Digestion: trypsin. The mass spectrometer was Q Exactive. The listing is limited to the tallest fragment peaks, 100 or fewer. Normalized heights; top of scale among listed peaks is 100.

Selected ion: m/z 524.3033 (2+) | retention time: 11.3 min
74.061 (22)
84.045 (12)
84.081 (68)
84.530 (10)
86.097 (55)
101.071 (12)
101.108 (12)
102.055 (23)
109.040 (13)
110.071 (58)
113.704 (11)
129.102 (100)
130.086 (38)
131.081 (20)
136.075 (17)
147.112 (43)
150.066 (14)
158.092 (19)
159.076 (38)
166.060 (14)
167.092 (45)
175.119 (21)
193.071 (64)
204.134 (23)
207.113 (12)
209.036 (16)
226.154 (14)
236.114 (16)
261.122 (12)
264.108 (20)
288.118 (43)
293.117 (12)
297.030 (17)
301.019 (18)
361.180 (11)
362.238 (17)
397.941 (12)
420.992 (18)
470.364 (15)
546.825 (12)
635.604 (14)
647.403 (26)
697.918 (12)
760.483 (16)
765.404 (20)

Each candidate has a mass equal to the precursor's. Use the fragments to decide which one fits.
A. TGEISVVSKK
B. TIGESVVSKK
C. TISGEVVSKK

Best fit: A
How many b and y ions match? 6 for A, 3 for B and 2 for C.

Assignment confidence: 99%
Assigned peaks: 147.11 (y1), 362.24 (y3), 647.40 (y6), 760.48 (y7), 159.08 (b2), 288.12 (b3), 129.10 (y1-18), 130.09 (y1-17), 74.06 (a1), 131.08 (a2), 84.05 (immonium E-18), 84.08 (immonium K-17), 86.10 (immonium L/I), 101.11 (immonium K), 102.06 (immonium E)